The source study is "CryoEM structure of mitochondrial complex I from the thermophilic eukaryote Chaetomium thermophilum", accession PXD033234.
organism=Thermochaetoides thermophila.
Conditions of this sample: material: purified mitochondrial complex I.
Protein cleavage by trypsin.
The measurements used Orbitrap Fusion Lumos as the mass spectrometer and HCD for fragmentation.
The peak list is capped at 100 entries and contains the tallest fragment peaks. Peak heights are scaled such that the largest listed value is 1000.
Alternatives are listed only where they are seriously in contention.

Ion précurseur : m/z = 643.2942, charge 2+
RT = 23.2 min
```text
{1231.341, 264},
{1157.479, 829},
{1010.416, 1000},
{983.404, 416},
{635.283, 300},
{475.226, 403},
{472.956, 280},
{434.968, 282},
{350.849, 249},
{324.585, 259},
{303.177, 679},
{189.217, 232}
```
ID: KFDEQYGDAGR, good
Modifications: none | Elemental formula: C55H80N16O20 | Error: +0.3 ppm | Explained intensity: 64% | Bond coverage: 4 of 10 | Protein: AAA+ ATPase domain-containing protein (CTHT_0001250, G0RZ07) | Residues: 1068-1078 | Organism: Chaetomium thermophilum | Neutral mass: 1284.574 Da | Stretches of unproven order: D3-Y6, G7-D8, A9-R11
Fragment assignments: 303.177 = y3, 475.226 = y5, 983.404 = b8, 1010.416 = y9, 1157.479 = y10